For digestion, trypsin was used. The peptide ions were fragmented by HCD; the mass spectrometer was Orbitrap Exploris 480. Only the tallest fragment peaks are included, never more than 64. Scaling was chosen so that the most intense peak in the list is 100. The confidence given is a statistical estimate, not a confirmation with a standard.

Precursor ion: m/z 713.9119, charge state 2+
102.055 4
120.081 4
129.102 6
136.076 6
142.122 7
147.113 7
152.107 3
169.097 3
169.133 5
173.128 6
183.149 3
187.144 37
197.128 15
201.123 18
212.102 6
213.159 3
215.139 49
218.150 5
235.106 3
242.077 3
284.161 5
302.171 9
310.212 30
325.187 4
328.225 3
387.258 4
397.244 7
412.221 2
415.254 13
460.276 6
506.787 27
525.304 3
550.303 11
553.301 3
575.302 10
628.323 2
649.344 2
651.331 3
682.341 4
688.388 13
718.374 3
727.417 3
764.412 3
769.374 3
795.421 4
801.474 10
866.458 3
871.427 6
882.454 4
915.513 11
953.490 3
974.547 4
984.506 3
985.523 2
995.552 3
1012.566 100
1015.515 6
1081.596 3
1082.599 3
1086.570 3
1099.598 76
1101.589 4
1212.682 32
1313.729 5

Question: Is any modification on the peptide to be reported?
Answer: None.

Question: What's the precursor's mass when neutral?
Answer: Evaluating 2 × (m/z − 1.00728) gives 1425.809 Da.

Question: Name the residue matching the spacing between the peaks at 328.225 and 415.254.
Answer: Taking the difference yields 87.029, in agreement with serine (S), residue mass 87.032.

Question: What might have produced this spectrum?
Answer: LTISPNLLDELAK
Assignment confidence: near certain, 99%

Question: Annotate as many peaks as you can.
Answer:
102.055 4 imm. E
120.081 4 none
129.102 6 y1-H2O
136.076 6 none
142.122 7 none
147.113 7 y1
152.107 3 none
169.097 3 none
169.133 5 none
173.128 6 none
183.149 3 none
187.144 37 a2
197.128 15 b2-H2O
201.123 18 y2-NH3
212.102 6 internal PN
213.159 3 none
215.139 49 b2
218.150 5 y2
235.106 3 none
242.077 3 none
284.161 5 internal TIS-H2O
302.171 9 internal TIS
310.212 30 b3-H2O
325.187 4 internal PNL
328.225 3 b3
387.258 4 a4
397.244 7 b4-H2O
412.221 2 internal ISPN
415.254 13 b4
460.276 6 y4
506.787 27 y9(2+)
525.304 3 none
550.303 11 y10(2+)
553.301 3 internal PNLLD
575.302 10 y5
628.323 2 none
649.344 2 none
651.331 3 none
682.341 4 internal PNLLDE
688.388 13 y6
718.374 3 none
727.417 3 none
764.412 3 none
769.374 3 none
795.421 4 none
801.474 10 y7
866.458 3 none
871.427 6 none
882.454 4 none
915.513 11 y8
953.490 3 none
974.547 4 none
984.506 3 none
985.523 2 none
995.552 3 none
1012.566 100 y9
1015.515 6 none
1081.596 3 y10-H2O
1082.599 3 y10-H2O 13C
1086.570 3 none
1099.598 76 y10
1101.589 4 none
1212.682 32 y11
1313.729 5 y12